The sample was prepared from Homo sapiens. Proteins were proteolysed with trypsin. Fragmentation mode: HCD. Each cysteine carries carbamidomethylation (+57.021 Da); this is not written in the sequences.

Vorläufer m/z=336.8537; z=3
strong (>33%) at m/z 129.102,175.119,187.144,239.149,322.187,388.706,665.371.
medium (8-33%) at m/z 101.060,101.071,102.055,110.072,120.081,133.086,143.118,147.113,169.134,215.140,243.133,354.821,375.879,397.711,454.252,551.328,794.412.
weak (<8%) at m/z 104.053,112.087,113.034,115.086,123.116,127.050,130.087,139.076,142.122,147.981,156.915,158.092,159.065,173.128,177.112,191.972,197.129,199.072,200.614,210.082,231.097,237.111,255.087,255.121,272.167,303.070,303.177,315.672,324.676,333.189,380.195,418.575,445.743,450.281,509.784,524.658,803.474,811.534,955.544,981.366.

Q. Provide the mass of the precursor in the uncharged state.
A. The m/z less the proton mass (1.00728), all multiplied by 3, is 1007.539 Da.

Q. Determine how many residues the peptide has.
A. The peptide is 8 residues long.

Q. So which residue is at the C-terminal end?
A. Arginine (R).

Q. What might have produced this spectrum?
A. TLENTKFR [almost certain]

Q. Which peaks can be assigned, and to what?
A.
immonium E: 102.055
immonium R-NH3: 112.087
immonium F: 120.081
y(1)-NH3: 158.092
y(1): 175.119
a(2): 187.144
b(2)-H2O: 197.129
b(2): 215.140
int. LE: 243.133
y(2): 322.187
y(5)-NH3 2+: 324.676
y(5) 2+: 333.189
y(6)-H2O 2+: 388.706
y(6) 2+: 397.711
y(7)-NH3 2+: 445.743
y(3): 450.281
y(7) 2+: 454.252
y(4): 551.328
y(5): 665.371
y(6): 794.412

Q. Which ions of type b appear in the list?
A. b2.